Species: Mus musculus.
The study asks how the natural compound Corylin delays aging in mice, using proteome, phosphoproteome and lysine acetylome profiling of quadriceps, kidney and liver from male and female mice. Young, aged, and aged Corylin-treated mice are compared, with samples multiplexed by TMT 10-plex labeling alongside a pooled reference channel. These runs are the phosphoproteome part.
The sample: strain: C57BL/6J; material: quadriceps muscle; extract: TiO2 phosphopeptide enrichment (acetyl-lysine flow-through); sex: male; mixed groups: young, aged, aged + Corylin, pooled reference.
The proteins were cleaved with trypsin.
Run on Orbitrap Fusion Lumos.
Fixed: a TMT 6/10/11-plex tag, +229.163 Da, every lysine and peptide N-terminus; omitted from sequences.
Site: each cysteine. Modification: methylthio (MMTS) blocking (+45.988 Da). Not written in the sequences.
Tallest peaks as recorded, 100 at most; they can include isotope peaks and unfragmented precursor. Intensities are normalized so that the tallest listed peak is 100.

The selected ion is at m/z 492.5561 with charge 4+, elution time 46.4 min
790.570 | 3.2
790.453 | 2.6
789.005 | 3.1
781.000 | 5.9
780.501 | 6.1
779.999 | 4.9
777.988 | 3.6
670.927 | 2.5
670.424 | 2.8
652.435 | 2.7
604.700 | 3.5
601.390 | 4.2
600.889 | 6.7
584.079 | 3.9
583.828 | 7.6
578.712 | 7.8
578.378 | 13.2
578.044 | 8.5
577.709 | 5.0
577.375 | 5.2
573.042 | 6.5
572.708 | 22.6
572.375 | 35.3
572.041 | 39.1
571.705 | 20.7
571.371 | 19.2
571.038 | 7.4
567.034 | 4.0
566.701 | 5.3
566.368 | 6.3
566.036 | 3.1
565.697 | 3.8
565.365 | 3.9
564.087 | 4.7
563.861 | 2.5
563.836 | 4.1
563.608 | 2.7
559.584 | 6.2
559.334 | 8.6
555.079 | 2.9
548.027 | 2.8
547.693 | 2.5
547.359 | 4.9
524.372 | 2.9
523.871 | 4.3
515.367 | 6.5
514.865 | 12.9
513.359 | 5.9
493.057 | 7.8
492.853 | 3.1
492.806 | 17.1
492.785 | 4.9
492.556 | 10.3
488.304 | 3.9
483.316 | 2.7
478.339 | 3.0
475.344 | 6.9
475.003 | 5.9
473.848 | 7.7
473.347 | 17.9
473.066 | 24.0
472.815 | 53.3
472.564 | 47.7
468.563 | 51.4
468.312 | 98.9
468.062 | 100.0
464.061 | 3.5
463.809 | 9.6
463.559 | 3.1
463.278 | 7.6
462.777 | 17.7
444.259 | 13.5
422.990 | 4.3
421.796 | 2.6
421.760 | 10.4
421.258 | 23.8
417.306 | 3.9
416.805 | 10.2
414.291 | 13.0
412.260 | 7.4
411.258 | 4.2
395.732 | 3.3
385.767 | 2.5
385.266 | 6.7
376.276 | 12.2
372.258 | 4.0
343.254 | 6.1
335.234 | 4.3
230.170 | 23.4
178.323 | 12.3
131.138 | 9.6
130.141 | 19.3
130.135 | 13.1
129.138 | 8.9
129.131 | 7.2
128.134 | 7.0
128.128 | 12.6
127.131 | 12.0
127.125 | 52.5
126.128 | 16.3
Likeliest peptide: LAVRGDT(+79.97)IKVK (firm)
Mods: phosphorylation on T7 | Elemental formula: C77[13C]12H159N19[15N]3O24P | Theoretical neutral mass: 1966.1949 Da | Taxon: Mus musculus | Neutral mass: 1966.195 Da | Order taken from the database: G5-D6
Marked peaks: reporter = 126.128 | reporter = 127.125 | reporter = 127.131 | reporter = 128.128 | reporter = 128.134 | reporter = 129.131 | reporter = 129.138 | reporter = 130.135 | reporter = 130.141 | reporter = 131.138 | intact tag = 230.170 | b4(2+) = 335.234 | b1 = 343.254 | y1 = 376.276 | b2 = 414.291 | y3(2+) = 416.805 | y3(2+) 13C = 417.306 | b6(2+) = 421.258 | b6(2+) 13C = 421.760 | b7-H3PO4(2+) = 462.777 | b7-H3PO4(2+) 13C = 463.278 | prec-H3PO4(4+) = 468.062 | prec-H3PO4(4+) 13C = 468.312 | prec-H3PO4(4+) 13C2 = 468.563 | y4(2+) = 473.347 | y4(2+) 13C = 473.848 | y2 = 475.344 | prec-NH3(4+) = 488.304 | prec(4+) = 492.556 | prec(4+) 13C = 492.806 | prec(4+) 13C2 = 493.057 | b3 = 513.359 | y5-H3PO4(2+) = 514.865 | y5-H3PO4(2+) 13C = 515.367 | y7-H3PO4(2+) = 600.889 | y7-H3PO4(2+) 13C = 601.390 | b4-NH3 = 652.435